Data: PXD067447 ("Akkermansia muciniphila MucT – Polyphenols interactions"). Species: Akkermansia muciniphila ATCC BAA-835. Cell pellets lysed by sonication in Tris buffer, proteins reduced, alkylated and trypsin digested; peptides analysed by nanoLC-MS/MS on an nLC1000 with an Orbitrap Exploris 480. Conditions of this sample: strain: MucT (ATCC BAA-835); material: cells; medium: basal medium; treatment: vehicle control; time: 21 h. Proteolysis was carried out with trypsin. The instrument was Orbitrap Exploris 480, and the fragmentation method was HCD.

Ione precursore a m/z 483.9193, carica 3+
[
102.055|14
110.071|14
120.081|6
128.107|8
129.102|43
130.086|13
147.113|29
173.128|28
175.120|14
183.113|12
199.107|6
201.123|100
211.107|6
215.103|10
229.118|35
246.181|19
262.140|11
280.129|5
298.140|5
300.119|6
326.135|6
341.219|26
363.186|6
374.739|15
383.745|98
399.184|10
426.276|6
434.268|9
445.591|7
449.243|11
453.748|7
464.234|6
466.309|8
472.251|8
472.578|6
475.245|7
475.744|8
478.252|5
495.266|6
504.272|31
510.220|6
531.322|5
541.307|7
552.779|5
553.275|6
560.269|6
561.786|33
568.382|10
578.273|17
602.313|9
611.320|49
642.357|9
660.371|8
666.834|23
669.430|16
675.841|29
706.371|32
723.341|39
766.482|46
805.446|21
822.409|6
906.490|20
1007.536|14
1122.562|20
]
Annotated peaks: 147.113 (y1 +K) | 262.140 (y2 +D) | 363.186 (y3 +T) | 464.234 (y4 +T) | 578.273 (y5 +N) | 706.371 (y6 +K) | 805.446 (y7 +V) | 906.490 (y8 +T) | 453.748 (y8++) | 1007.536 (y9 +T) | 504.272 (y9++) | 1122.562 (y10 +D) | 561.786 (y10++) | 611.320 (y11++ +V) | 675.841 (y12++ +E) | 229.118 (b2 +VE) | 129.102 (y1-H2O) | 130.086 (y1-NH3) | 560.269 (y5-H2O) | 495.266 (y9-H2O++) | 552.779 (y10-H2O++) | 553.275 (y10-NH3++) | 602.313 (y11-H2O++) | 666.834 (y12-H2O++) | 211.107 (b2-H2O) | 201.123 (a2) | 215.103 (int(VD)) | 102.055 (imm(E))
Peptide: VEVDTTVKNTTDK
How sure: 99%
PTMs: none; Molecular formula: C60H104N16O25; Explained intensity: 54%; Taxon: Akkermansia muciniphila; Order not shown by the fragments: none